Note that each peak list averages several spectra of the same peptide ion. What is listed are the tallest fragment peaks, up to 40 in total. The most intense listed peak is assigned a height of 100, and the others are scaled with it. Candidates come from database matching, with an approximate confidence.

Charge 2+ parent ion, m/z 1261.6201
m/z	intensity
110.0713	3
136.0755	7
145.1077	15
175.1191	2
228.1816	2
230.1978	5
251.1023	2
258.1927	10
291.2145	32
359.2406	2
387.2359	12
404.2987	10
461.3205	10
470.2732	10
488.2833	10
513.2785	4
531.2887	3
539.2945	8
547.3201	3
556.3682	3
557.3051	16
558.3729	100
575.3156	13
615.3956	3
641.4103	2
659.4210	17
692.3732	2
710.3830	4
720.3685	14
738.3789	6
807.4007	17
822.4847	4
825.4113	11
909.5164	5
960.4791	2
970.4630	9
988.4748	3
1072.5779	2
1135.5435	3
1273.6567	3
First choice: (itraq4)-IETSYSYFNSNYSYTPGLK(itraq4) [very high, 99%]
Modified residues: an iTRAQ 4-plex tag on the N-terminus and an iTRAQ 4-plex tag on K19 | Molecular formula: C111[13C]6H168N24[15N]2O36 | Share of listed intensity explained: 92% | Bonds covered: 17 of 18 | From protein: DNA/RNA-binding protein ALBA4 (ALBA4, A0A5K1K8Y8) | Organism: Plasmodium falciparum
Labelled peaks:
m/z 291.2145: y1
m/z 404.2987: y2
m/z 461.3205: y3
m/z 558.3729: y4
m/z 659.4210: y5
m/z 822.4847: y6
m/z 909.5164: y7
m/z 1072.5779: y8
m/z 1273.6567: y10
m/z 258.1927: b1
m/z 387.2359: b2
m/z 488.2833: b3
m/z 575.3156: b4
m/z 738.3789: b5
m/z 825.4113: b6
m/z 988.4748: b7
m/z 1135.5435: b8
m/z 641.4103: y5-H2O
m/z 470.2732: b3-H2O
m/z 557.3051: b4-H2O
m/z 720.3685: b5-H2O
m/z 807.4007: b6-H2O
m/z 970.4630: b7-H2O
m/z 230.1978: a1
m/z 359.2406: a2
m/z 547.3201: a4
m/z 710.3830: a5
m/z 960.4791: a7
m/z 251.1023: SY internal
m/z 136.0755: immonium Y
m/z 145.1077: whole tag

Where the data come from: Material from Plasmodium falciparum was analysed. Note that fragmentation was by HCD.